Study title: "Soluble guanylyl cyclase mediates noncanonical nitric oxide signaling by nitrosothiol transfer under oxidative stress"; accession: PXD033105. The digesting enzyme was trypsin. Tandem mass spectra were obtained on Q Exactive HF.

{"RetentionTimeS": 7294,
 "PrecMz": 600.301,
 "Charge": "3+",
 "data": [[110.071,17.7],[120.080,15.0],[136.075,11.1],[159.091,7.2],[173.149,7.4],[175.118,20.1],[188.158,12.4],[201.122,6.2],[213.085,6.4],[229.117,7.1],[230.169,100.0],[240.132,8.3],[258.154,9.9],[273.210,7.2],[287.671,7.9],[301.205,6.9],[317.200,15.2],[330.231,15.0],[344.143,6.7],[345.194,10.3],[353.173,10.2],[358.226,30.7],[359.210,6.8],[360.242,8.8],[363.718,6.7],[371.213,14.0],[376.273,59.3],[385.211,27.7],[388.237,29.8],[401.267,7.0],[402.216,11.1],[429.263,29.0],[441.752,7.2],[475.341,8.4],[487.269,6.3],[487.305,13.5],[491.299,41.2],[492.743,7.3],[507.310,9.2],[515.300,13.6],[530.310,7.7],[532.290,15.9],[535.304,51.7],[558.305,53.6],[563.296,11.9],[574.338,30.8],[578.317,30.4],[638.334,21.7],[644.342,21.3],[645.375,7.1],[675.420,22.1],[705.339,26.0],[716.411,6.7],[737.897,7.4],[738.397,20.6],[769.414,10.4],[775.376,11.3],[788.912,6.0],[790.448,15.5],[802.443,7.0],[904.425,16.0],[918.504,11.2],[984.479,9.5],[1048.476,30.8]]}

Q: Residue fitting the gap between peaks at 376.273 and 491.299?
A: The step is 115.026; aspartate (D) has residue mass 115.027 and matches it.

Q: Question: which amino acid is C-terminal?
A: K (lysine).

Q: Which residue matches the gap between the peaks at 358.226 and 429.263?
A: Gap of 71.037 observed, consistent with residue mass 71.037 for alanine (A).

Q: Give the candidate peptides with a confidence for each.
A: (tmt)-QAEM(ox)LDDLM(ox)DK(tmt)
How sure: confident
Not ruled out: none found

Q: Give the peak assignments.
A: y1 +K(tmt) at 376.273; y2 +D at 491.299; y3 +M(ox) at 638.334; b1 +(tmt)-Q at 358.226; b2 +A at 429.263; b3 +E at 558.305; b4 +M(ox) at 705.339; b7 +LDD at 1048.476; y3-CH4SO at 574.338; y5-CH4SO at 802.443; b7-CH4SO at 984.479; a1 at 330.231; a2 at 401.267; a3 at 530.310; int(LDD) at 344.143; cleaved tag at 230.169